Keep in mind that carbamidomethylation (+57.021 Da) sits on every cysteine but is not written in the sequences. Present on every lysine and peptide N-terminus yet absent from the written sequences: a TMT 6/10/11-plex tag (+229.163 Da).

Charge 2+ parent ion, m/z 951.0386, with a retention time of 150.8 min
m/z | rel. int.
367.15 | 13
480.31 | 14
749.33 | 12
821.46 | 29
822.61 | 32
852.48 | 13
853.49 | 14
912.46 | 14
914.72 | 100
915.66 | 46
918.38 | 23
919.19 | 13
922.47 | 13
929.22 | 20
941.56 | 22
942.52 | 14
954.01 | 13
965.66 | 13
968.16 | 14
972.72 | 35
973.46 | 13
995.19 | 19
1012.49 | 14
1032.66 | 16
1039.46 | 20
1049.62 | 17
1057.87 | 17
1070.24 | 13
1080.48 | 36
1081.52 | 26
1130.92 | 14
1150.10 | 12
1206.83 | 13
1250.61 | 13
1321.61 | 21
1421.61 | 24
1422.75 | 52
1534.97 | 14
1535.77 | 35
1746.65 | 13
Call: HITAAEIDTFVSLVR - 90%
Elemental formula: C83[13C]4H142N21[15N]O25
Precursor error: +0.3 ppm
Cleavages seen: 5 of 14
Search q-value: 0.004
From protein: Inositol 1,4,5-trisphosphate-gated calcium channel ITPR1 (ITPR1, Q14643)
Position in protein: 609-623
Organism: Homo sapiens
Precursor neutral mass: 1900.063 Da
Peak identities:
b1+	367.15
b2+	480.31
y7+	821.46
b6+	852.48
b7+	965.66
y9-NH3+	1032.66
y9+	1049.62
b8+	1080.48
b8+ iso1	1081.52
y13+	1421.61
y14+	1534.97

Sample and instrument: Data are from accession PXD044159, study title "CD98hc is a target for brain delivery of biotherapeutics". The sample derives from Homo sapiens. Brain capillaries lysed in DDM buffer, sonicated, reduced/alkylated, TCA-precipitated, LysC/trypsin digested, TMT 10-plex labelled, pooled, high-pH reversed-phase fractionated into 8 fractions; LC-MS2/MS3 on Orbitrap Fusion. Enzyme: trypsin. Fragmentation by CID; spectra measured on Orbitrap Fusion. Fragment tolerance: 0.5 m/z.